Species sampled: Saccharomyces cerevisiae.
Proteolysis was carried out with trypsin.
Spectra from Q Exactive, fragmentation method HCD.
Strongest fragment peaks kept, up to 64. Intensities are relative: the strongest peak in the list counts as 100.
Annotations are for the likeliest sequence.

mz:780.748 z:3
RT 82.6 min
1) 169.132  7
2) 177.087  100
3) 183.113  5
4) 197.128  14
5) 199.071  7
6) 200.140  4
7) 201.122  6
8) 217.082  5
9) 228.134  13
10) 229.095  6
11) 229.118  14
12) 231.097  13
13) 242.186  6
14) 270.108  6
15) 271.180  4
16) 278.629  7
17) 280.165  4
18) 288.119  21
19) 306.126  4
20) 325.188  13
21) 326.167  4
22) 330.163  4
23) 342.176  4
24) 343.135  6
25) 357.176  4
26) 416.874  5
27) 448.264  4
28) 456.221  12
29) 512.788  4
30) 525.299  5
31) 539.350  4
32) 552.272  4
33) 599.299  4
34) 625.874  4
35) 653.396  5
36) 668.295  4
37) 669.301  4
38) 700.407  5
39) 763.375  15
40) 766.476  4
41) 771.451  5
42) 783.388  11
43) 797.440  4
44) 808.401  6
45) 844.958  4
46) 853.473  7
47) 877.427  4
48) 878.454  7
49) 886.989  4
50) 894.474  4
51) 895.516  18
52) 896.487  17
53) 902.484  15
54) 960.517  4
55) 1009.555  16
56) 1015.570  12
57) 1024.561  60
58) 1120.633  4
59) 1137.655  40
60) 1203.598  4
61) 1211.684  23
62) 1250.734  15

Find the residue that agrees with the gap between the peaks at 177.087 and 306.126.
Peak-to-peak difference 129.039; matches glutamate (E), residue mass 129.043.

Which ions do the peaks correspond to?
177.087 = y(2), 306.126 = y(3), 1203.598 = y(11), 242.186 = b(2), 539.350 = b(5), 653.396 = b(6), 766.476 = b(7), 895.516 = b(8), 448.264 = b(8)^2+, 1024.561 = b(9), 512.788 = b(9)^2+, 1137.655 = b(10), 1250.734 = b(11), 625.874 = b(11)^2+, 853.473 = b(15)^2+, 288.119 = y(3)-H2O, 1120.633 = b(10)-NH3, 844.958 = b(15)-NH3^2+, 1009.555 = b(18)-NH3^2+, 183.113 = internal SI-H2O, 199.071 = internal ES-H2O, 200.140 = internal IN-CO, 201.122 = internal SI, 217.082 = internal ES, 228.134 = internal IN, 229.095 = internal NN, 229.118 = internal EV, 231.097 = internal TE, 330.163 = internal TEV, 342.176 = internal LNN, 343.135 = internal NNN, 357.176 = internal NLE, 456.221 = internal LNNN, 525.299 = internal PSINL

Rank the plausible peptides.
#1 KLPSINLEELLNNNLTEVESA (99%)

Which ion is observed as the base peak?
The ion y(2) accounts for m/z 177.087: the last 2 residues (SA), charge 1+.

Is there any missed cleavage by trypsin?
No cut occurred after K1, so the count is 1.

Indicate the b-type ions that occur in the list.
b2, b5, b6, b7, b8, b9, b10, b11 and b15.